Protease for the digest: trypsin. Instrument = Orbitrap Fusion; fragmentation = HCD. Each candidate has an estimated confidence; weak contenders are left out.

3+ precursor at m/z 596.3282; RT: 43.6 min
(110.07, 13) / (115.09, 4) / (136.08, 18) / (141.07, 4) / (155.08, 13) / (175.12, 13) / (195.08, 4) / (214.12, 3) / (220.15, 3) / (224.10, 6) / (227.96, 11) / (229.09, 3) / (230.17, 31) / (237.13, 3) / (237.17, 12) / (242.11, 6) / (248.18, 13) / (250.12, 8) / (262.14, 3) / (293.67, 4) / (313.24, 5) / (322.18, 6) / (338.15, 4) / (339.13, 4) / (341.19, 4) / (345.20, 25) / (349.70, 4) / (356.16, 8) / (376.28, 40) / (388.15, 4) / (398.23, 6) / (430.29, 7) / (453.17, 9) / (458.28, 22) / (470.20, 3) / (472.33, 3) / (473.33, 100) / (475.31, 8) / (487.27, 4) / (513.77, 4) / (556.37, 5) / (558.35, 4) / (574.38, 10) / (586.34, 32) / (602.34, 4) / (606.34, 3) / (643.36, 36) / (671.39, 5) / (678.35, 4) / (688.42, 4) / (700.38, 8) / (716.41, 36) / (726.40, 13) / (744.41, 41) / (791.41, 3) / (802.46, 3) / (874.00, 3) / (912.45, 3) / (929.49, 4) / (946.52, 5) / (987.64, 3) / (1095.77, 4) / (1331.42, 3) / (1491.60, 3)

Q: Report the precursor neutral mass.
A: Applying (m/z − 1.00728) × 3 yields 1785.963 Da.

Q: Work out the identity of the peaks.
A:
155.08	internal PG
224.10	internal PGS-18
229.09	internal NN
230.17	cleaved tag
237.17	y(2)^2+
242.11	internal PGS
345.20	b(1)
356.16	internal PGSN
376.28	y(1)
430.29	a(2)
458.28	b(2)
470.20	internal PGSNN
473.33	y(2)
513.77	y(8)-17^2+
556.37	y(3)-18
558.35	a(3)
574.38	y(3)
586.34	b(3)
643.36	b(4)
671.39	y(4)-17
688.42	y(4)
716.41	a(5)
726.40	b(5)-18
744.41	b(5)
802.46	y(5)
929.49	y(7)-17
946.52	y(7)

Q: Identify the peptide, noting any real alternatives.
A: (+229.16)-DLQGTPGSNNTPK(+229.16)
Chance of being right: 99%

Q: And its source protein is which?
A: RE52507p (Incenp, Q8IGP7), residues 494 to 506.

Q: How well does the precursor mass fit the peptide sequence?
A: Using the theoretical m/z of 596.3282, one obtains an error of +0.1 ppm.

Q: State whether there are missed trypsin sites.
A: Missed cleavages: none.

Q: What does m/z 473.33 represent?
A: m/z 473.33 = y(2); the last 2 residues (PK), charge 1+.